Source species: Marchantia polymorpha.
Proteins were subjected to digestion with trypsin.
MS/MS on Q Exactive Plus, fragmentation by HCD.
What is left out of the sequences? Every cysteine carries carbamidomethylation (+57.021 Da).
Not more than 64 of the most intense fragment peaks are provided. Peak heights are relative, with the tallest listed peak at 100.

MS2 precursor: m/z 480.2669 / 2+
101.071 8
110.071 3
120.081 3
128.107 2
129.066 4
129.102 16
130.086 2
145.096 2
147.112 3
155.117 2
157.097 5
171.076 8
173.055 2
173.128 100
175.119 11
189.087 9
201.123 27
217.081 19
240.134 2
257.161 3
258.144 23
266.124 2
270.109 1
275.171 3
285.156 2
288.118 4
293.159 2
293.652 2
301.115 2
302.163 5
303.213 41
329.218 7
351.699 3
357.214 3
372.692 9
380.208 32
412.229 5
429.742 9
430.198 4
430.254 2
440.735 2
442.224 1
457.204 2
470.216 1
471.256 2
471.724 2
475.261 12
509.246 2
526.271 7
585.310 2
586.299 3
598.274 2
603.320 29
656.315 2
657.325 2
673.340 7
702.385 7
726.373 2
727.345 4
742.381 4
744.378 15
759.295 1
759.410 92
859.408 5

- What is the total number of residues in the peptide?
  The peptide is 9 residues long.

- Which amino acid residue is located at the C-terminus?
  That is arginine (R).

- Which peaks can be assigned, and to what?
  175.119 is y1+, 303.213 is y2+, 475.261 is y4+, 603.320 is y5+, 302.163 is y5++, 702.385 is y6+, 351.699 is y6++, 759.410 is y7+, 380.208 is y7++, 429.742 is y8++, 201.123 is b2+, 258.144 is b3+, 357.214 is b4+, 657.325 is b7+, 585.310 is y5-H2O+, 586.299 is y5-NH3+, 293.159 is y5-H2O++, 293.652 is y5-NH3++, 742.381 is y7-NH3+, 240.134 is b3-H2O+, 173.128 is a2+, 329.218 is a4+, 471.256 is precursor-H2O++, 129.102 is internal VG-CO, 157.097 is internal VG, 173.055 is internal GD, 285.156 is internal GVQ, 301.115 is internal QGD, 101.071 is imm Q

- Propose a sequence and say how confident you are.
  TVGVQGDKR
Confidence: almost certain, 99%
Other possibilities: none in contention
Likely interfering peptide: TDAFNHQK/2 at m/z 480.73, with 147.112 is y1+, 217.081 is b2+, 275.171 is y2+, 288.118 is b3+, 412.229 is y3+, 526.271 is y4+, 673.340 is y5+, 744.378 is y6+, 859.408 is y7+